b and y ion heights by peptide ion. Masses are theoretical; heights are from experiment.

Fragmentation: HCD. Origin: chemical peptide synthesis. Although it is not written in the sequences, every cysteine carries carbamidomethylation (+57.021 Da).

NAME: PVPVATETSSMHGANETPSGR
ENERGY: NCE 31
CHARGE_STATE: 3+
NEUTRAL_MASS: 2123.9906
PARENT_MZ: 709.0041
1. (866.881 100) (y17++)
2. (197.128 92) (b2)
3. (964.942 70) (y19++)
4. (831.363 33) (y16++)
5. (416.225 32) (y4)
6. (888.417 31) (y9)
7. (175.119 30) (y1)
8. (916.416 17) (y18++)
9. (1025.476 16) (y10)
10. (716.318 15) (y14++)
11. (760.358 13) (y7)
12. (780.839 11) (y15++)
13. (517.273 10) (y5)
14. (646.315 10) (y6)
15. (513.242 9) (y10++)
16. (665.794 8) (y13++)
17. (232.140 5) (y2)
18. (622.278 5) (y12++)
19. (1156.516 5) (y11)
20. (947.436 4) (b19++)
21. (1243.548 4) (y12)
22. (578.762 4) (y11++)
23. (259.140 4) (y5++)
24. (1431.628 4) (y14)
25. (1330.580 4) (y13)
26. (294.181 3) (b3)
27. (319.172 2) (y3)
28. (683.327 2) (b14++)
29. (1732.755 1) (y17)
30. (1560.671 1) (y15)
31. (1661.718 1) (y16)
32. (393.250 1) (b4)
33. (1100.529 1) (b11)
34. (1365.647 1) (b14)
35. (740.348 1) (b15++)
36. (565.334 1) (b6)

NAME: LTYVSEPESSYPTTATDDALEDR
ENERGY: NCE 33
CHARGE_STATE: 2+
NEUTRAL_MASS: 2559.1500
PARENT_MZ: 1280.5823
1. (1304.596 100) (y12)
2. (603.310 49) (y5)
3. (718.337 37) (y6)
4. (1867.819 33) (y17)
5. (175.119 21) (y1)
6. (378.202 17) (b3)
7. (290.146 15) (y2)
8. (1467.660 14) (y13)
9. (934.411 13) (y8)
10. (934.413 13) (y17++)
11. (1554.692 12) (y14)
12. (1005.448 11) (y9)
13. (833.364 9) (y7)
14. (1106.496 9) (y10)
15. (215.139 9) (b2)
16. (1641.724 8) (y15)
17. (1207.544 7) (y11)
18. (532.273 7) (y4)
19. (419.188 6) (y3)

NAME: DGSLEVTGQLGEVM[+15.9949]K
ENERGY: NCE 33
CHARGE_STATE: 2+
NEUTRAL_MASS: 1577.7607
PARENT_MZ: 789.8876
1. (147.113 100) (y1)
2. (978.492 67) (y9)
3. (260.088 62) (b3)
4. (1077.561 51) (y10)
5. (877.445 51) (y8)
6. (692.365 43) (y6)
7. (579.281 36) (y5)
8. (294.148 31) (y2)
9. (373.172 30) (b4)
10. (1206.604 29) (y11)
11. (502.214 28) (b5)
12. (173.056 27) (b2)
13. (393.217 23) (y3)
14. (1057.516 20) (b11)

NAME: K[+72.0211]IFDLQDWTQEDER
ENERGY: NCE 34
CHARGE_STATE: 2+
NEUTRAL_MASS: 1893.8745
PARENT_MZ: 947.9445
1. (175.119 100) (y1)
2. (304.162 67) (y2)
3. (963.417 63) (y7)
4. (314.207 59) (b2)
5. (1581.682 57) (y12)
6. (1078.444 50) (y8)
7. (1206.502 42) (y9)
8. (1319.586 33) (y10)
9. (1434.613 33) (y11)
10. (576.303 26) (b4)
11. (777.337 26) (y6)
12. (461.276 15) (b3)
13. (419.188 15) (y3)
14. (548.231 13) (y4)
15. (676.290 9) (y5)

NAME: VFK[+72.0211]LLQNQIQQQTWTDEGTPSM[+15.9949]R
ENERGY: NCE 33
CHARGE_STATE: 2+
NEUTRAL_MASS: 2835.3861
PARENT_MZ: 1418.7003
1. (447.260 100) (b3)
2. (506.239 50) (y4)
3. (560.344 21) (b4)
4. (793.351 18) (y7)
5. (1296.552 15) (y11)
6. (1195.505 13) (y10)
7. (673.428 11) (b5)
8. (175.119 10) (y1)

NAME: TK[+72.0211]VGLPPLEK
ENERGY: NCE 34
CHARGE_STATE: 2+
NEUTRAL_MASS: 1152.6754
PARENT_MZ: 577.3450
1. (583.345 100) (y5)
2. (302.171 48) (b2)
3. (852.519 45) (y8)
4. (753.451 34) (y7)
5. (401.239 10) (b3)
6. (486.292 10) (y4)
7. (147.113 10) (y1)
8. (696.429 5) (y6)
9. (458.261 4) (b4)
10. (276.155 3) (y2)
11. (571.345 3) (b5)
12. (383.229 2) (b7++)
13. (334.703 1) (b6++)
14. (389.239 1) (y3)
15. (668.398 1) (b6)
16. (1052.635 1) (y9)
17. (526.821 1) (y9++)

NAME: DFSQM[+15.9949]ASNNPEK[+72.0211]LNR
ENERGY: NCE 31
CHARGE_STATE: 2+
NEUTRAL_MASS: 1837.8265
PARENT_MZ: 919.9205
1. (828.457 100) (y6)
2. (1143.575 51) (y9)
3. (1214.612 44) (y10)
4. (263.103 32) (b2)
5. (402.246 32) (y3)
6. (942.500 26) (y7)
7. (289.162 24) (y2)
8. (602.362 23) (y4)
9. (175.119 23) (y1)
10. (1056.543 21) (y8)
11. (731.405 12) (y5)
12. (719.301 11) (b12++)
13. (625.229 11) (b5)
14. (681.328 5) (y11++)
15. (788.873 4) (y13++)
16. (478.193 4) (b4)
17. (696.266 4) (b6)
18. (783.298 3) (b7)
19. (350.135 2) (b3)
20. (607.810 2) (y10++)
21. (1361.648 1) (y11)
22. (897.341 1) (b8)
23. (1489.706 1) (y12)
24. (1011.384 1) (b9)
25. (1576.738 1) (y13)

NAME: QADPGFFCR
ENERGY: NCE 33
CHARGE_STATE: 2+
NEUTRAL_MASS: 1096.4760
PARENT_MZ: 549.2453
1. (783.361 100) (y6)
2. (686.308 29) (y5)
3. (392.184 27) (y6++)
4. (482.218 20) (y3)
5. (629.286 12) (y4)
6. (898.388 10) (y7)
7. (175.119 10) (y1)
8. (335.150 6) (y2)
9. (200.103 6) (b2)
10. (315.130 5) (b3)
11. (969.425 3) (y8)
12. (449.697 1) (y7++)

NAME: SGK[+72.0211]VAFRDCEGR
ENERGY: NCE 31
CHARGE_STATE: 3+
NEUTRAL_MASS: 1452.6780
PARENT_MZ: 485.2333
1. (175.119 100) (y1)
2. (345.177 88) (b3)
3. (467.243 73) (b8++)
4. (683.830 59) (y11++)
5. (258.145 33) (b5++)
6. (232.140 31) (y2)
7. (145.061 26) (b2)
8. (173.092 13) (b3++)
9. (444.245 6) (b4)
10. (361.183 4) (y3)
11. (318.624 3) (y5++)
12. (515.282 2) (b5)

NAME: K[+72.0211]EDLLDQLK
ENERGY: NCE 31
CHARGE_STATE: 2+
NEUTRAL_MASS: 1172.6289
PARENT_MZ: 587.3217
1. (844.477 100) (y7)
2. (147.113 97) (y1)
3. (260.197 78) (y2)
4. (616.366 64) (y5)
5. (445.193 58) (b3)
6. (973.520 58) (y8)
7. (503.282 57) (y4)
8. (330.166 44) (b2)
9. (388.255 39) (y3)
10. (729.451 32) (y6)
11. (558.277 21) (b4)
12. (786.388 13) (b6)
13. (487.264 12) (y8++)
14. (914.447 4) (b7)
15. (1027.531 2) (b8)

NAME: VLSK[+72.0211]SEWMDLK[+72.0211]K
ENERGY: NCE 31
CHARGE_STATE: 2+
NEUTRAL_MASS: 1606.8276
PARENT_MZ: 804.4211
1. (1108.534 100) (y8)
2. (347.229 79) (y2)
3. (213.160 70) (b2)
4. (1395.682 67) (y10)
5. (147.113 60) (y1)
6. (892.460 49) (y6)
7. (300.192 37) (b3)
8. (1308.650 36) (y9)
9. (706.380 35) (y5)
10. (460.313 35) (y3)
11. (1021.502 33) (y7)
12. (575.340 32) (y4)
13. (698.345 16) (y10++)
14. (654.829 6) (y9++)
15. (1508.766 6) (y11)
16. (902.462 4) (b7)
17. (500.308 2) (b4)
18. (517.255 1) (b8++)
19. (1261.613 1) (b10)
20. (631.310 1) (b10++)
21. (1148.529 1) (b9)

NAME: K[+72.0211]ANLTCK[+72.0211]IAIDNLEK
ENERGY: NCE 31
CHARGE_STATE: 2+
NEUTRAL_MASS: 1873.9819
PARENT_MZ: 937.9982
1. (386.203 100) (b3)
2. (272.160 75) (b2)
3. (147.113 52) (y1)
4. (802.430 44) (y7)
5. (618.309 36) (y5)
6. (276.155 30) (y2)
7. (1115.631 25) (y9)
8. (499.287 24) (b4)
9. (731.393 24) (y6)
10. (915.515 21) (y8)
11. (503.282 18) (y4)
12. (600.335 10) (b5)
13. (389.239 6) (y3)
14. (1599.841 5) (b13)
15. (480.745 5) (b7++)
16. (401.719 2) (y7++)
17. (1489.793 2) (y12)
18. (458.261 2) (y8++)

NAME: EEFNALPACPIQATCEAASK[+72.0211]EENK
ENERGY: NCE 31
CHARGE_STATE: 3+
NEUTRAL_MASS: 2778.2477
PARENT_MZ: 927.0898
1. (147.113 100) (y1)
2. (704.325 98) (b6)
3. (539.257 88) (y9++)
4. (806.389 65) (y6)
5. (719.357 56) (y5)
6. (591.241 52) (b5)
7. (948.463 50) (y8)
8. (259.092 49) (b2)
9. (877.426 43) (y7)
10. (519.241 41) (y4)
11. (390.198 29) (y3)
12. (261.156 28) (y2)
13. (1077.506 20) (y9)
14. (406.161 17) (b3)
15. (669.796 14) (y11++)
16. (1038.472 14) (y18++)
17. (1187.554 12) (y21++)
18. (1130.533 12) (y20++)
19. (520.204 11) (b4)
20. (260.124 8) (y4++)
21. (1195.536 7) (b21++)
22. (1325.610 6) (y23++)
23. (989.946 3) (y17++)
24. (1650.764 3) (y14)
25. (1237.536 3) (y10)

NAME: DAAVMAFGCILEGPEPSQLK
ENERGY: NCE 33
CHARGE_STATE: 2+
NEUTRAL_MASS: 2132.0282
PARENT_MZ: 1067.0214
1. (258.108 100) (b3)
2. (855.457 98) (y8)
3. (572.340 93) (y5)
4. (1427.720 48) (y13)
5. (357.177 46) (b4)
6. (1097.584 40) (y10)
7. (1574.788 35) (y14)
8. (984.500 34) (y9)
9. (187.071 34) (b2)
10. (798.436 29) (y7)
11. (559.254 18) (b6)
12. (1210.668 18) (y11)
13. (1645.825 16) (y15)
14. (488.217 15) (b5)
15. (1370.698 14) (y12)
16. (147.113 14) (y1)
17. (475.287 13) (y4)
18. (1776.866 12) (y16)
19. (706.323 10) (b7)
20. (260.197 5) (y2)
21. (388.255 5) (y3)
22. (763.344 4) (b8)
23. (923.375 3) (b9)